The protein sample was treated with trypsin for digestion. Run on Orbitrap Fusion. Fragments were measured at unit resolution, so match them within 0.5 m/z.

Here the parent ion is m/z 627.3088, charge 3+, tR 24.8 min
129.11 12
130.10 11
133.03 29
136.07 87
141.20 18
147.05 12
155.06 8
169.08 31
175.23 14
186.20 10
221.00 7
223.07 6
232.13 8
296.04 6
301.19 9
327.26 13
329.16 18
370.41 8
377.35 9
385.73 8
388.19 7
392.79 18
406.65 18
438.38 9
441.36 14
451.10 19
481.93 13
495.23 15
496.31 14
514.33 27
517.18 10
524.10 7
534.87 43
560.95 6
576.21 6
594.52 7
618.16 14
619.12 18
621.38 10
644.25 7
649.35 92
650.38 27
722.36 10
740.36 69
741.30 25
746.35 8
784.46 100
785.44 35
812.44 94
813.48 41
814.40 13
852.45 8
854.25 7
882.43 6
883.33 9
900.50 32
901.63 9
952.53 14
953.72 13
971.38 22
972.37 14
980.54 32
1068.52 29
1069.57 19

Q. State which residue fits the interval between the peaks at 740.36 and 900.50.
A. A residue mass of 160.03, that of cysteine (C) with carbamidomethylation, matches the observed gap of 160.14.

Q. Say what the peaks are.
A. 147.05 -> y1 +K, 377.35 -> y3 +TE, 514.33 -> y4 +H, 740.36 -> y6 +PE, 900.50 -> y7 +C(cam), 971.38 -> y8 +A, 1068.52 -> y9 +P, 534.87 -> y9^2, 327.26 -> b3 +GIR, 495.23 -> b5 +PA, 649.35 -> b7 +PG, 812.44 -> b8 +Y, 406.65 -> b8^2, 980.54 -> b10 +PA, 129.11 -> y1-H2O, 722.36 -> y6-H2O, 882.43 -> y7-H2O, 883.33 -> y7-NH3, 481.93 -> b10-H2O^2, 136.07 -> imm. Y, 650.38 -> b7+i, 741.30 -> y6+i, 813.48 -> b8+i, 901.63 -> y7+i, 972.37 -> y8+i, 1069.57 -> y9+i

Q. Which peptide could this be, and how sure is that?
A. GIRPAPGYPAC(cam)PEHTEK, probability 0.99

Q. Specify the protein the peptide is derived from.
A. Methionine synthase (metH, A0QZX6), residues 1150 to 1166.

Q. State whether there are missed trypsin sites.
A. No missed sites.